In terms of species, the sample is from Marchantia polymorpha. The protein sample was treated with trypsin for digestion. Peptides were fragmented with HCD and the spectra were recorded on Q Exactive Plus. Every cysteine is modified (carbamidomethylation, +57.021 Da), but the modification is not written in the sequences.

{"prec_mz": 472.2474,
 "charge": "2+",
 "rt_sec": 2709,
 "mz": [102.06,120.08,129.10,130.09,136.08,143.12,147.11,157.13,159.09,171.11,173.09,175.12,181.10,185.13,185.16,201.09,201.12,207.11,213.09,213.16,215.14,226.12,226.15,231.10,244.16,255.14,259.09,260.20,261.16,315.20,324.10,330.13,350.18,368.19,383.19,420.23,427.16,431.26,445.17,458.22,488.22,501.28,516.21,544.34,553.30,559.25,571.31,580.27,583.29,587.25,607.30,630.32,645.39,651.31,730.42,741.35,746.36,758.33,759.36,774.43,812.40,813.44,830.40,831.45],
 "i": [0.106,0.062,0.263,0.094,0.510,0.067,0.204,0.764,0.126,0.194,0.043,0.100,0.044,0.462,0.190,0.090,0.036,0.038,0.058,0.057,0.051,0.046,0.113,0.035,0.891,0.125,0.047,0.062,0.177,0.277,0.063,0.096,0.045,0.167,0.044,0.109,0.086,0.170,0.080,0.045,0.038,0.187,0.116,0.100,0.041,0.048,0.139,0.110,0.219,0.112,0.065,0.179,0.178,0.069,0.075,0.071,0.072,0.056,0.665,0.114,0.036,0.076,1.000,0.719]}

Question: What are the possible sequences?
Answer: IAEEWAPK
Probability correct: 0.99

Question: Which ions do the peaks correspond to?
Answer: immonium E (102.06); y1-H2O (129.10); y1-NH3 (130.09); y1 (147.11); a2 (157.13); immonium W (159.09); internal AE-CO (173.09); b2 (185.13); internal AE (201.09); y2-H2O (226.15); internal EE-CO (231.10); y2 (244.16); internal EE (259.09); y3 (315.20); internal AEE (330.13); internal EEW-H2O (427.16); internal EEW (445.17); y4 (501.28); internal AEEW (516.21); y5 (630.32); y6-H2O (741.35); y6 (759.36); y7-H2O (812.40); y7 (830.40)
Apparently also in the isolation window: IGETLGINK/2 at m/z 472.77, with b2 (171.11); y2 (261.16); y4 (431.26); y5 (544.34); b6 (571.31); y6 (645.39); y7 (774.43); y8 (831.45)